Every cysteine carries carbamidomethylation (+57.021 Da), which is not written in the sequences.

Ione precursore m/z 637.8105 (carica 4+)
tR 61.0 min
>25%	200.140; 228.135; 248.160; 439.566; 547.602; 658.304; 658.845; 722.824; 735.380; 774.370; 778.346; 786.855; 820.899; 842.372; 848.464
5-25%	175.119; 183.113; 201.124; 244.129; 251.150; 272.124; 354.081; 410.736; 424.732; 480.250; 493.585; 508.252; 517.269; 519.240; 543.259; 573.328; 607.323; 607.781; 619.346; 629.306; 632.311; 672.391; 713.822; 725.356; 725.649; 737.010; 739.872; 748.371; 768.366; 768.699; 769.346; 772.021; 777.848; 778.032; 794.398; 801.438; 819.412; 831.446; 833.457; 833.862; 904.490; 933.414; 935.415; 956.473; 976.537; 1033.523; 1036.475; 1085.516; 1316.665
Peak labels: 248.160 (y2 +TK), 748.371 (y6), 819.412 (y7 +A), 956.473 (y8 +H), 1085.516 (y9 +E), 543.259 (y9(2+)), 607.781 (y10(2+) +E), 658.304 (y11(2+) +T), 722.824 (y12(2+) +E), 786.855 (y13(2+) +Q), 774.370 (y19(3+)), 228.135 (b2 +NI), 607.323 (b5 +LHE), 735.380 (b6 +Q), 848.464 (b7 +L), 424.732 (b7(2+)), 713.822 (y12-H2O(2+)), 777.848 (y13-H2O(2+)), 778.346 (y13-NH3(2+)), 842.372 (y14-NH3(2+)), 831.446 (b7-NH3), 480.250 (b8-NH3(2+)), 1316.665 (b11-H2O), 200.140 (a2), 251.150 (internal-LH), 508.252 (internal-LHEQ)
Putative peptide: NILHEQLQQETEEHAELEETK (prob. 99%)
Mods: none; Molecular formula: C107H170N30O42; Monoisotopic mass: 2547.2089 Da; Share of listed intensity explained: 52%; Bond coverage: 13 of 20; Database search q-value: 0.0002; Protein's organism: Pristionchus pacificus; Measured neutral mass: 2547.213 Da; Residues whose order the peaks leave open: N1-I2, L3-E5, E16-E19, T20-K21

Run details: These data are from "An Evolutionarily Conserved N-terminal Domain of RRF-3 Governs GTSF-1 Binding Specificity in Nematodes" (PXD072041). Species listed for the study: Caenorhabditis briggsae and Pristionchus pacificus. Recorded for this sample: material: whole animals (gravid adults); genotype: wild type; treatment: IgG control (rabbit IgG); time: adult; extract: immunoprecipitation. Digestion: trypsin. Precursors were fragmented using HCD; instrument: Q Exactive Plus.